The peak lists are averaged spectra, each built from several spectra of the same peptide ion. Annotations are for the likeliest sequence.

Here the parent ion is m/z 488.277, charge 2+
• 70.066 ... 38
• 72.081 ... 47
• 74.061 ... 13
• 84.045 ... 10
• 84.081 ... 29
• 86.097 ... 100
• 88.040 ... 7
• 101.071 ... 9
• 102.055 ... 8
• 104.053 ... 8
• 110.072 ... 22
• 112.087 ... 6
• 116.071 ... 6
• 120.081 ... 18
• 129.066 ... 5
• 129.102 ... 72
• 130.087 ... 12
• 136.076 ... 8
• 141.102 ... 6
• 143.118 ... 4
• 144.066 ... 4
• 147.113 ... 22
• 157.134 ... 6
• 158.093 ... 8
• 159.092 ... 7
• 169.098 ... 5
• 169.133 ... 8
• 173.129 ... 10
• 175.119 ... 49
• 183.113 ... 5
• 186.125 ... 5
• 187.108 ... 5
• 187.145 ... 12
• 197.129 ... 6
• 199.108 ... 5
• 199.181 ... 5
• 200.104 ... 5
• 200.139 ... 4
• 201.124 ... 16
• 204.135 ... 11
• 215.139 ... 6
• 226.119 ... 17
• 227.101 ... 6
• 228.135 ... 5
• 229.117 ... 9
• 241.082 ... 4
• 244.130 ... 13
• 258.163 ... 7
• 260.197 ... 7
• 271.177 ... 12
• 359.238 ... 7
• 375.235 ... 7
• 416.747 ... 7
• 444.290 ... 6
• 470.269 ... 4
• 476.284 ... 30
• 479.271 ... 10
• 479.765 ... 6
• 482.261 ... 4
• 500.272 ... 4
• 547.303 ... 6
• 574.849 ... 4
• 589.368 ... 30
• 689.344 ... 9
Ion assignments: 74.06 is imm T | 84.08 is imm K-NH3 | 86.10 is imm L/I | 88.04 is imm D | 112.09 is imm R-NH3 | 116.07 is a1 | 144.07 is b1 | 158.09 is y1-NH3 | 175.12 is y1 | 241.08 is b2-H2O | 271.18 is y2-NH3 | 359.24 is y6++ | 375.24 is y3 | 416.75 is y7++ | 476.28 is y4 | 479.27 is precursor-H2O++ | 479.77 is precursor-NH3++ | 482.26 is b4-H2O | 500.27 is b4 | 589.37 is y5
Sequence: (ac)-TDKLTSLR, almost certain
Formula: C41H74N12O15
Monoisotopic mass: 974.5397 Da
Explained intensity: 41%
Protein: Transaldolase B (talB, P0A870)
Position in protein: 2-9
Protein's organism: Escherichia coli
Residues the ladder does not order: S6-L7

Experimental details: The analysed material came from Escherichia coli. Method used for fragmentation: HCD.